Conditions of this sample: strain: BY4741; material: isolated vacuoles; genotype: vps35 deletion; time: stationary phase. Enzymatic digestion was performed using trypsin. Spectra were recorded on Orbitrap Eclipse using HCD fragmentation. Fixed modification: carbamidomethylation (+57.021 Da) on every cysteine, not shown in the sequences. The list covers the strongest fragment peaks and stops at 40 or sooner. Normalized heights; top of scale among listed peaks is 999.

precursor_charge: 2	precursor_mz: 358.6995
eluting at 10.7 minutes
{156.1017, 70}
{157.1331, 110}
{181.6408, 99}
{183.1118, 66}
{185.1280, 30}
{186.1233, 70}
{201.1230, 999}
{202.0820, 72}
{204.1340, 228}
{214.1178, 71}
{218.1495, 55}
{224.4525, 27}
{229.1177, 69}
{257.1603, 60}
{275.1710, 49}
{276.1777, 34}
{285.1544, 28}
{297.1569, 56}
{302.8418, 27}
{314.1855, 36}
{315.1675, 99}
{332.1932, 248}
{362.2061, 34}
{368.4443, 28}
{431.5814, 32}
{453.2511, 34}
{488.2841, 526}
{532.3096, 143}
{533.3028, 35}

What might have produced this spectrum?
DIGVGAGK
Match confidence: fairly high
Other candidates: -

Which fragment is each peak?
mz,ion
201.1230,a2
488.2841,y6
332.1932,y4
204.1340,y2
315.1675,y4-NH3
214.1178,int(GVG)
186.1233,y2-H2O
229.1177,b2
257.1603,y3-H2O
275.1710,y3
285.1544,int(GVGA)

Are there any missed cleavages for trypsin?
It has none.

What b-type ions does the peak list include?
b2.